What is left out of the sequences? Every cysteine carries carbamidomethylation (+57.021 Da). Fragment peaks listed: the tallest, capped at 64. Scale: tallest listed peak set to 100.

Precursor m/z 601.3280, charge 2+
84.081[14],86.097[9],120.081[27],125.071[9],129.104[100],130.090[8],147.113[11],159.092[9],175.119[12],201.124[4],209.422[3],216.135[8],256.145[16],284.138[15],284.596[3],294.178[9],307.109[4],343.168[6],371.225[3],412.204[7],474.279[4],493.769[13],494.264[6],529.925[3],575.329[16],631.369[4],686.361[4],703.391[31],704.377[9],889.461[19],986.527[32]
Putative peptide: SKPWQTLWR 99%
Chemical formula: C57H84N16O13
Mass error: +0.9 ppm
Explained intensity: 41%
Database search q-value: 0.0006
Protein: Iron-compound ABC transporter, iron compound-binding protein (SP_1032, A0A0H2UPT5)
Protein positions: 155-163
Species: Streptococcus pneumoniae
Observed mass: 1200.641 Da
Annotation: K-NH3 immonium at 84.081, L/I immonium at 86.097, W immonium at 159.092, y1 at 175.119, b2 at 216.135, y3 at 474.279, y7^2 at 493.769, y4 at 575.329, y5-NH3 at 686.361, y5 at 703.391, y6 at 889.461, y7 at 986.527

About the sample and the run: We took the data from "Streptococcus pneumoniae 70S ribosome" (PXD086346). Origin (species): Streptococcus pneumoniae TIGR4. Conditions of this sample: strain: TIGR4; material: purified 70S ribosome; genotype: wild type; extract: in-gel trypsin digest, three gel slices. enzyme=trypsin. Data were collected on Q Exactive HF.